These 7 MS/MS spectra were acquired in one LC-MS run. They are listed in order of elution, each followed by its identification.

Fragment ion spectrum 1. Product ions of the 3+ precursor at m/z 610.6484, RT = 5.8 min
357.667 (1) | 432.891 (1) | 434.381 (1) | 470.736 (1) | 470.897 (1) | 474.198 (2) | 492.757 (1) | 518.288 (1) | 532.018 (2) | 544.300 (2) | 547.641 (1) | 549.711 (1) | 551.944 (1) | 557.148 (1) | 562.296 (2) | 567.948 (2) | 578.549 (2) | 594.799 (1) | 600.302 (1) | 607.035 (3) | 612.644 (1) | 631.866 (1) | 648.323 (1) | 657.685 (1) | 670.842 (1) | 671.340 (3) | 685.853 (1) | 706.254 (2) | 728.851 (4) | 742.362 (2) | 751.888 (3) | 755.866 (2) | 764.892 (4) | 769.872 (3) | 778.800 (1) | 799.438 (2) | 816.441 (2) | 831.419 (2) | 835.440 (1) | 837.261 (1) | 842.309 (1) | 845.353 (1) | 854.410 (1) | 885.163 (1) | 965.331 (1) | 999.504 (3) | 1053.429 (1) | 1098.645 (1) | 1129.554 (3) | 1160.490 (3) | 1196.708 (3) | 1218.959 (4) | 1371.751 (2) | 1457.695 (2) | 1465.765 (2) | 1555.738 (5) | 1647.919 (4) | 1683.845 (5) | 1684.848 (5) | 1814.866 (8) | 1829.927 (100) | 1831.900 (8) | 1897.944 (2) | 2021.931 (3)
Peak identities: [(831.419, "y7"), (544.300, "y9(2+) +KK"), (999.504, "b8"), (728.851, "b12(2+)"), (1555.738, "b13 +V"), (1683.845, "b14 +K"), (854.410, "b7-NH3"), (769.872, "b13-NH3(2+)"), (1684.848, "b14 isotope")]
Peptide: AEQEERKKQAEEVKQ 0.90

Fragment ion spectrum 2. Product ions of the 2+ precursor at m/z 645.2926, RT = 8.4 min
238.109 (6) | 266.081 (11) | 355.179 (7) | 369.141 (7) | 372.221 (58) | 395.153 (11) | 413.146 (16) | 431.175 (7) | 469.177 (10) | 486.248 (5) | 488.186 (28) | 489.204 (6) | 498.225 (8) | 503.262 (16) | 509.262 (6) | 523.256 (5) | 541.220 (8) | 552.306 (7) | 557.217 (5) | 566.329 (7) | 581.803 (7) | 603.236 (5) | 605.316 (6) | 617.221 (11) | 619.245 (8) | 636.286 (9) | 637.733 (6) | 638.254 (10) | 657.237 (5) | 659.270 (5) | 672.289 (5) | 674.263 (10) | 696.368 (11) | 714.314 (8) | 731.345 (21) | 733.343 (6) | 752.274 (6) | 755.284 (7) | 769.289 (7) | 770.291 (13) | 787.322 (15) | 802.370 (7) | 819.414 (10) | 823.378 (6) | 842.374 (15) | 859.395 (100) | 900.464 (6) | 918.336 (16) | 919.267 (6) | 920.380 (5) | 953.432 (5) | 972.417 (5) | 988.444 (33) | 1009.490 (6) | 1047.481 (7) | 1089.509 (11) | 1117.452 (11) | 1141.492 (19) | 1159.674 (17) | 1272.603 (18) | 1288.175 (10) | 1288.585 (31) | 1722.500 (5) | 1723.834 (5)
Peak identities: [(372.221, "y3 +PKQ"), (503.262, "y4 +M"), (731.345, "y6 +NN"), (859.395, "y8 +GA"), (988.444, "y9 +E"), (431.175, "b4"), (787.322, "b8"), (714.314, "y6-NH3"), (842.374, "y8-NH3"), (541.220, "b6-H2O"), (770.291, "b8-NH3"), (636.286, "precursor-H2O(2+)")]
Peptide: [Acetyl]-ASTEGANNMPKQ 0.99

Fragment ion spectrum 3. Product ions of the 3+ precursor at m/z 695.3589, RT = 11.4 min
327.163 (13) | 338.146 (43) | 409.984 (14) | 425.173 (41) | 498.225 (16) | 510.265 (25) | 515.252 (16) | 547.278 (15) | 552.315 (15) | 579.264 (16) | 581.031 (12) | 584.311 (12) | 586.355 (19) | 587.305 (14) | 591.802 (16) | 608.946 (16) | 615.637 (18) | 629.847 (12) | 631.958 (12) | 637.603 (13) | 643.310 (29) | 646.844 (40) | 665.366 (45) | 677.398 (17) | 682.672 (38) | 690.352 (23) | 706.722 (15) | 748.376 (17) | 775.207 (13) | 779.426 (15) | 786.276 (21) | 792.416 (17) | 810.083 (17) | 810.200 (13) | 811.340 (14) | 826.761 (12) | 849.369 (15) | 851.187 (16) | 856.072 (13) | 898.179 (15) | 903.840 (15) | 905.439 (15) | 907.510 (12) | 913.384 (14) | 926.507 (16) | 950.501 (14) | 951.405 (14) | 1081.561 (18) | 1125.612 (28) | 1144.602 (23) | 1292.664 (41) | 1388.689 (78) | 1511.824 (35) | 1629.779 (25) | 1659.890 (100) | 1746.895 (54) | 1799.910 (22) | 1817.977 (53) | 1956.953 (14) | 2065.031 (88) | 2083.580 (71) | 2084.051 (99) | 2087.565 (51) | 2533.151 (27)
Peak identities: [(665.366, "y5"), (779.426, "y6 +N"), (907.510, "y7 +K"), (1292.664, "y11"), (646.844, "y11(2+)"), (1659.890, "y15"), (1746.895, "y16 +S"), (1817.977, "y17 +A"), (338.146, "b3 +[Acetyl]-SHA"), (425.173, "b4 +S"), (2084.051, "precursor"), (327.163, "int(ASPA)"), (552.315, "int(PAAKPS)")]
Peptide: [Acetyl]-SHASPAAKPSNSKNPRVFF 0.90

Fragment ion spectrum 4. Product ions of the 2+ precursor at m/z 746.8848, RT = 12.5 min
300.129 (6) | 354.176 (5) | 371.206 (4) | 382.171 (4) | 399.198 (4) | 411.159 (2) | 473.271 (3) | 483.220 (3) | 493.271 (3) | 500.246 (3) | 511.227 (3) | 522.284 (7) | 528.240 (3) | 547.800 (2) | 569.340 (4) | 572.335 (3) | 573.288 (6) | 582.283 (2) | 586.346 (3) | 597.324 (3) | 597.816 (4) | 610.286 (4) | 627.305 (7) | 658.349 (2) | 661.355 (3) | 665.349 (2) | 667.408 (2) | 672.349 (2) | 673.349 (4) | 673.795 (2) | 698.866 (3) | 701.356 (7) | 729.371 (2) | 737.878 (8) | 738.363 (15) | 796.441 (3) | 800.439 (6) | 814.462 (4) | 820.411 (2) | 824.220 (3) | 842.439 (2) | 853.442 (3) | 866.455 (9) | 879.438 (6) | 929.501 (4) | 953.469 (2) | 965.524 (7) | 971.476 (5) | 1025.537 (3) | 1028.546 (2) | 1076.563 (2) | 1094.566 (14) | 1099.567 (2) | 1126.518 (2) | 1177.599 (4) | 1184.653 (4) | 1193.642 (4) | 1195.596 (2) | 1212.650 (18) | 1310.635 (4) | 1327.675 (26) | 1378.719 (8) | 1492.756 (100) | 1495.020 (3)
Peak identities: [(522.284, "y4"), (738.363, "y6 +SE"), (866.455, "y7 +K"), (965.524, "y8 +V"), (1094.566, "y9 +E"), (1193.642, "y10 +V"), (597.324, "y10(2+)"), (661.355, "y11(2+) +Q"), (1378.719, "y12 +G"), (300.129, "b4"), (399.198, "b5 +V"), (528.240, "b6 +E"), (627.305, "b7 +V"), (842.439, "b9 +KS"), (971.476, "b10 +E"), (1099.567, "b11 +K"), (1212.650, "b12 +L"), (1327.675, "b13 +D"), (1076.563, "y9-H2O"), (382.171, "b5-NH3"), (610.286, "b7-NH3"), (953.469, "b10-H2O"), (597.816, "b12-H2O(2+)"), (1310.635, "b13-NH3"), (500.246, "a6"), (1184.653, "a12"), (737.878, "precursor-H2O(2+)"), (1492.756, "precursor"), (473.271, "int(KSEK)")]
Peptide: GGGQVEVKSEKLDF 0.99

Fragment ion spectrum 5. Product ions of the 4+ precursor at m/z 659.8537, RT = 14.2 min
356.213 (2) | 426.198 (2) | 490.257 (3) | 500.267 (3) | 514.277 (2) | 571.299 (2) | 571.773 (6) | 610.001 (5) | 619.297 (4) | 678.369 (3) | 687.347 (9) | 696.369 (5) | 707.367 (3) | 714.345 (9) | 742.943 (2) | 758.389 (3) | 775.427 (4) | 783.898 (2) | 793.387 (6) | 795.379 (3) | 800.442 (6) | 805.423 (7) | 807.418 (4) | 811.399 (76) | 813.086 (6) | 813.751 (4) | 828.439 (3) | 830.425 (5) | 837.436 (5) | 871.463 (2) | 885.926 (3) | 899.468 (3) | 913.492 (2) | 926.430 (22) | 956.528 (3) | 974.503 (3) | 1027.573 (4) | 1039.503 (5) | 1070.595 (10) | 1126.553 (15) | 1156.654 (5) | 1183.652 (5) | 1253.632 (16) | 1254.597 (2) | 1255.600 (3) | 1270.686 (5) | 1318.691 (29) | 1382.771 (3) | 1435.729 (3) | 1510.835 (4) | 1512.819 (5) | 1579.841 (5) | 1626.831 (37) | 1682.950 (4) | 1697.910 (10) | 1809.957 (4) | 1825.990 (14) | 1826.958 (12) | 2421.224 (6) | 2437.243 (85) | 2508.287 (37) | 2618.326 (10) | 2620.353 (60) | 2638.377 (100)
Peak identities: [(490.257, "y4"), (714.345, "y6 +SH"), (811.399, "y7 +P"), (926.430, "y8 +D"), (1039.503, "y9 +L"), (1126.553, "y10 +S"), (1254.597, "y11 +Q"), (805.423, "y14(2+) +KNL"), (2437.243, "y22"), (813.086, "y22(3+)"), (2508.287, "y23 +A"), (1027.573, "b10"), (514.277, "b10(2+)"), (1382.771, "b13 +KNL"), (1510.835, "b14 +Q"), (1825.990, "b17 +SLD"), (913.492, "b17(2+)"), (793.387, "y7-H2O"), (619.297, "y11-NH3(2+)"), (1579.841, "b15-H2O"), (1318.691, "precursor(2+)"), (1255.600, "y11 isotope")]
Peptide: KAPSGRMSVLKNLQSLDPSHRISD 0.90

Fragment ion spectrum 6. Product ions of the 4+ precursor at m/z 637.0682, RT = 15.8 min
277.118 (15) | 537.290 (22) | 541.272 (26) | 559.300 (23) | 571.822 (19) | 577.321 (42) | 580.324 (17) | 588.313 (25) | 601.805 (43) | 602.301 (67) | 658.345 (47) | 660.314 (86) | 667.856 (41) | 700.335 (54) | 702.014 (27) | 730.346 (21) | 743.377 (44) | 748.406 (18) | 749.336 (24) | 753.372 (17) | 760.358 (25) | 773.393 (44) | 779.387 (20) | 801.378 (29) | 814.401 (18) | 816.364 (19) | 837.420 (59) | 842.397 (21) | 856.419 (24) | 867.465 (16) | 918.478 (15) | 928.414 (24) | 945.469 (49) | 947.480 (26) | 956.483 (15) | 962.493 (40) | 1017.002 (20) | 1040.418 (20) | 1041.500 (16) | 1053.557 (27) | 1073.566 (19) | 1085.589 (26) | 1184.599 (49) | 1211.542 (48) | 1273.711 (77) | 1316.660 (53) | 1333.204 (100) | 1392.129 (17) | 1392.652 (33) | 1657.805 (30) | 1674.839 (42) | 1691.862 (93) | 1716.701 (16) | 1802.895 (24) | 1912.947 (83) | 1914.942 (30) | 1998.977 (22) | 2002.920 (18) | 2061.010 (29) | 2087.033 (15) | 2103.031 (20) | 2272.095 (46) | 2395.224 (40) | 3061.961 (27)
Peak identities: [(660.314, "b5"), (773.393, "b6 +L"), (945.469, "b8 +TA"), (1073.566, "b9 +K"), (537.290, "b9(2+)"), (601.805, "b10(2+) +E"), (658.345, "b11(2+) +L"), (1674.839, "b14 +TEE"), (1802.895, "b15 +K"), (1017.002, "b17(2+) +ET"), (702.014, "b18(3+) +A"), (277.118, "y2-H2O"), (856.419, "b7-H2O"), (1184.599, "b10-H2O"), (1657.805, "b14-NH3"), (1914.942, "b16-NH3"), (2087.033, "b18-NH3")]
Peptide: REKMDLTAKELTEEKETAFEF 0.90

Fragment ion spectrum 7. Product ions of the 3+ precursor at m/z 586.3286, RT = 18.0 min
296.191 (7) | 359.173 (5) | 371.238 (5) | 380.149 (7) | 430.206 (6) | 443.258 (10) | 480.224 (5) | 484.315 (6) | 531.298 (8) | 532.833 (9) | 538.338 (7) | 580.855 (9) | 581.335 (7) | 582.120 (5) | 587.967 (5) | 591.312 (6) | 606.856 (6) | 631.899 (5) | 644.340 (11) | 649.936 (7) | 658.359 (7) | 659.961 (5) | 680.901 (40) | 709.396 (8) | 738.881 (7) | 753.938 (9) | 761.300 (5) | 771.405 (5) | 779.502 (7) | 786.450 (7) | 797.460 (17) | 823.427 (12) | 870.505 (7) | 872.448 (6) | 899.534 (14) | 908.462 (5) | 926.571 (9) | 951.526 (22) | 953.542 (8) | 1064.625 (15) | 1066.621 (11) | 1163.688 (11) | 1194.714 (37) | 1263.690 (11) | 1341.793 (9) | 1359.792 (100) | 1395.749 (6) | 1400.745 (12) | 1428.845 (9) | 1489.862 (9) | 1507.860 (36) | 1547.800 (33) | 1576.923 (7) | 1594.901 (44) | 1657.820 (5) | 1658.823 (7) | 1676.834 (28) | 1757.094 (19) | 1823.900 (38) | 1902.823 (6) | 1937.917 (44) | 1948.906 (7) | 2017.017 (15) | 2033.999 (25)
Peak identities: [(709.396, "y5"), (823.427, "y6 +N"), (951.526, "y7 +K"), (1064.625, "y8 +I"), (1163.688, "y9 +V"), (1359.792, "y11 +PV"), (753.938, "y12(2+) +F"), (797.460, "y13(2+) +S"), (1341.793, "y11-H2O"), (1489.862, "y12-NH3"), (371.238, "int(KNK)"), (443.258, "int(FPVV)")]
Peptide: YSFPVVIKNKTWKF 0.99

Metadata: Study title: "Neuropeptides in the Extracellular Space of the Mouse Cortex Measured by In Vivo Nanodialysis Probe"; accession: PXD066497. This one is from Mus musculus. Neuropeptides in the extracellular space of mouse primary somatosensory cortex were sampled in vivo with a membrane-free silicon nanodialysis probe and analysed by LC-MS (DDA-PASEF discovery, PRM-PASEF targeted). Somatosensory cortex tissue extracts were analysed by DDA to build a spectral library and to compare peptides with local mRNA expression. No protease was used to prepare these peptides. Instrument used: timsTOF Pro.